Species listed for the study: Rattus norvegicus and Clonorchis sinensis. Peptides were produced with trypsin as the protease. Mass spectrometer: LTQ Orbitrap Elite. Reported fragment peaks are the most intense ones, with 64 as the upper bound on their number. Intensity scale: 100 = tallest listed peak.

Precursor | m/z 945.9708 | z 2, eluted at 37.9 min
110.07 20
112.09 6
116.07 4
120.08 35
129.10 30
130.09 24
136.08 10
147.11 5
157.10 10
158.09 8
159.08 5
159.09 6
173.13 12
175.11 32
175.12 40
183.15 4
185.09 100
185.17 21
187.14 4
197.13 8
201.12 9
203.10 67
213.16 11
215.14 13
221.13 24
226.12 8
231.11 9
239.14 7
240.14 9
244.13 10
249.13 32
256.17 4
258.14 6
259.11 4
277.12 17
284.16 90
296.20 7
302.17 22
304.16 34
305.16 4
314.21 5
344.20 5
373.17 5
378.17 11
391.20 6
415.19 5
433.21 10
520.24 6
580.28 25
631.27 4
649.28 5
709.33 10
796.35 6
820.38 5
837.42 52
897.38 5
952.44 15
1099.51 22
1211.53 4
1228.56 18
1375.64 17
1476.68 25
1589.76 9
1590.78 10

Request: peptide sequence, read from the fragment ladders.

The precursor, m/z 945.9708 with charge state 2+, has neutral mass 1889.927 Da.

y ions read from the C-terminal end; the starting point is water plus a proton (19.018):
y1 175.12: +156.10 = R
y2 304.16: +129.04 = E
y3 433.21: +129.05 = E
y4 580.28: +147.07 = F
y5 709.33: +129.05 = E
y6 837.42: +128.09 = K
y7 952.44: +115.02 = D
y8 1099.51: +147.07 = F
y9 1228.56: +129.05 = E
y10 1375.64: +147.08 = F
y11 1476.68: +101.04 = T
y12 1589.76: +113.08 = L/I
MH+ minus the last y ion: 301.17 = a gap of unknown composition

b ions read from the N-terminal end; the starting point is a proton (1.007):
b2 203.10: +202.09 = a gap that fits A + M, or T + T (order open)
b3 302.17: +99.07 = V

From these steps alone: [202.09 Da]VLTFEFDKEFEER. L stands for leucine or isoleucine, which have the same mass.

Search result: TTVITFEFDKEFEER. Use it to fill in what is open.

Gap 202.09 -> TT (202.095)
Peptide mass: 1889.905 Da (calculated).

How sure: 99%
Explained peaks:
b(2)-H2O 185.09
b(3)-H2O 284.16
b(2) 203.10
y(6) 837.42
y(1) 175.12
imm F 120.08
y(2) 304.16
a(2) 175.11
internal TF 249.13
y(4) 580.28
y(11) 1476.68
internal TF-CO 221.13
b(3) 302.17
y(8) 1099.51
internal VI-CO 185.17
y(9) 1228.56
internal FE 277.12
y(10) 1375.64
y(7) 952.44
internal IT 215.14
internal TV-CO 173.13
internal VI 213.16
internal TFE 378.17
internal DK 244.13
y(5) 709.33
y(12) isotope 1590.78
y(3) 433.21
internal TV 201.12
internal TF-H2O 231.11
y(12) 1589.76
internal IT-H2O 197.13
y(1)-NH3 158.09
internal TVI-H2O 296.20
internal EFDK 520.24
imm R-NH3 112.09
internal DKE 373.17
internal TVI 314.21
y(3)-H2O 415.19
internal FE-H2O 259.11
internal IT-CO 187.14
y(9)-NH3 1211.53